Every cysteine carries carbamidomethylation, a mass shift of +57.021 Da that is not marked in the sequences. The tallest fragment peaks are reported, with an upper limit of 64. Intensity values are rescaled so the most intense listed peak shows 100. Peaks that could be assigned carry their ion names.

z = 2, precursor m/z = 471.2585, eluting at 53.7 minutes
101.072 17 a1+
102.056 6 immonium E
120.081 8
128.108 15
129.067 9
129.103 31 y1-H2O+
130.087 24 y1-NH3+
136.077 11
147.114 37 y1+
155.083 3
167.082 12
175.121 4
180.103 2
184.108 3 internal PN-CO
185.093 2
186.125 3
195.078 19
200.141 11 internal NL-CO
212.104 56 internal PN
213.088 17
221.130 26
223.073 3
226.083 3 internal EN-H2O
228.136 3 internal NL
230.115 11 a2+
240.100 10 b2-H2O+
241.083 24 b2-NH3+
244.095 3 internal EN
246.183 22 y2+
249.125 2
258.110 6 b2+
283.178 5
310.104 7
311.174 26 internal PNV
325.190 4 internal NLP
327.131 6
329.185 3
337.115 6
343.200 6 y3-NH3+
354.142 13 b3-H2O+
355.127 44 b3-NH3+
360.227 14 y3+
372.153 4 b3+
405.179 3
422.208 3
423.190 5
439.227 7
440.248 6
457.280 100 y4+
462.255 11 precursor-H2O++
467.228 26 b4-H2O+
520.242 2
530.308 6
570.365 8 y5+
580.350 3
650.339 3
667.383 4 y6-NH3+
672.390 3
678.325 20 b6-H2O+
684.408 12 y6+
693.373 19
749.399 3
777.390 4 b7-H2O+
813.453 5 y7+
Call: QENLPNVK
How sure: firm, 99%
Modifications: none
Bond coverage: 7 of 7
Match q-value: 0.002
Species: Bombyx mori
Order taken from the database: none

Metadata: The sample was sourced from Bombyx mori. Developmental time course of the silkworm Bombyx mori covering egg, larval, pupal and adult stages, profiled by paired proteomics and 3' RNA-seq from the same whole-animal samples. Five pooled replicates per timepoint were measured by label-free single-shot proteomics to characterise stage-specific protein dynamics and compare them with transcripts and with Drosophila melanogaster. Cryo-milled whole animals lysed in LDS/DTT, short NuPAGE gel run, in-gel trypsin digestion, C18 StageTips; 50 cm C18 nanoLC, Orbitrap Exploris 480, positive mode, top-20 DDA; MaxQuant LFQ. Sample details: material: whole animal; time: egg, freshly laid (white); stage: egg. Digested with trypsin. Instrument: Orbitrap Exploris 480 (fragmentation by HCD).